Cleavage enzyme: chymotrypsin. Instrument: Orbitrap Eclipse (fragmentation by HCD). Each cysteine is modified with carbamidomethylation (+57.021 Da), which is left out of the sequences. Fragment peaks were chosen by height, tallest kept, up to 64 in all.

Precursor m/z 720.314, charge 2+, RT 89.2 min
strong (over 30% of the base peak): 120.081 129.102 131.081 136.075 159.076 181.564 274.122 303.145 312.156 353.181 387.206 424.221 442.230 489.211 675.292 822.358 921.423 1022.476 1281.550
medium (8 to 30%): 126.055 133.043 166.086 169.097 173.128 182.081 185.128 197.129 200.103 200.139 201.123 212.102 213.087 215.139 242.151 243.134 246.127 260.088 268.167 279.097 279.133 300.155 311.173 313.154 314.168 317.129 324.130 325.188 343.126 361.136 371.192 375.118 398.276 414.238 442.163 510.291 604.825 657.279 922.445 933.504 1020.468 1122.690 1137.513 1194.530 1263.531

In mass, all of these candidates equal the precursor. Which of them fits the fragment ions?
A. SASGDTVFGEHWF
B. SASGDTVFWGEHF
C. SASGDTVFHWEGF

Candidate B.

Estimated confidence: very strong, 99%
Fragment assignments: 120.081 (immonium F) | 131.081 (a2) | 159.076 (b2) | 166.086 (y1) | 260.088 (internal-SGD) | 303.145 (y2) | 324.130 (internal-GEH) | 361.136 (internal-SGDT) | 489.211 (y4) | 657.279 (y5-18) | 675.292 (y5) | 822.358 (y6) | 921.423 (y7) | 1022.476 (y8) | 1137.513 (y9) | 1194.530 (y10) | 1263.531 (y11-18) | 1281.550 (y11)